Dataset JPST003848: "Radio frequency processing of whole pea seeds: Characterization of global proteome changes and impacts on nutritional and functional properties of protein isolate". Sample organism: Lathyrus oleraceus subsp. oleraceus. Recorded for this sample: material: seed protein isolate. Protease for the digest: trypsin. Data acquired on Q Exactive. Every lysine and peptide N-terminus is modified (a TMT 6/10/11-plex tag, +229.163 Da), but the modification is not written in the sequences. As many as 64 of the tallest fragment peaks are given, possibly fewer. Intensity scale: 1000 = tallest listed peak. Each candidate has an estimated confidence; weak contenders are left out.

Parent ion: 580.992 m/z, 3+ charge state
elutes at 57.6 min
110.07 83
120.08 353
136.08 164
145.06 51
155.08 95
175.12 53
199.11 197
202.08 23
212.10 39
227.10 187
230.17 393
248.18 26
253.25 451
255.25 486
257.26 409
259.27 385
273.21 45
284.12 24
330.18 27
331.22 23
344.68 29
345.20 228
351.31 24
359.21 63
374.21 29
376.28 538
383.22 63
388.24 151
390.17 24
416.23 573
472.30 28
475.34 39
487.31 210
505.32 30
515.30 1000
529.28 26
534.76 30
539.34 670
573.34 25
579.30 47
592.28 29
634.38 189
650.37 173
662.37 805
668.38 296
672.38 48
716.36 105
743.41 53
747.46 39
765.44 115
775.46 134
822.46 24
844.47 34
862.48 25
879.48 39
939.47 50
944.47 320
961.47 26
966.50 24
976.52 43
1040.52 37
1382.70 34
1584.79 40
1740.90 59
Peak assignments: 376.28 = y1 | 539.34 = y2 | 668.38 = y3 | 765.44 = y4 | 383.22 = y4^2 | 822.46 = y5 | 879.48 = y6 | 966.50 = y7 | 345.20 = b1 | 416.23 = b2 | 515.30 = b3 | 662.37 = b4 | 775.46 = b5 | 862.48 = b6 | 976.52 = b8 | 650.37 = y3-H2O | 374.21 = y4-H2O^2 | 844.47 = b6-H2O | 388.24 = a2 | 487.31 = a3 | 634.38 = a4 | 747.46 = a5 | 145.06 = internal SG | 155.08 = internal GP | 199.11 = internal PE-CO | 202.08 = internal SGG | 212.10 = internal GGP | 227.10 = internal PE | 284.12 = internal GPE | 390.17 = internal PEY | 120.08 = Imm-F | 136.08 = Imm-Y | 230.17 = tag ion
Best candidate: DAVFLSGGPEYK
Posterior probability: 99%
Elemental formula: C75[13C]8H127N15[15N]2O23
Calculated mass: 1739.9500 Da
Bonds covered: 11 of 11
Protein's organism: Pisum sativum
Precursor neutral mass: 1739.954 Da
Order not shown by the fragments: none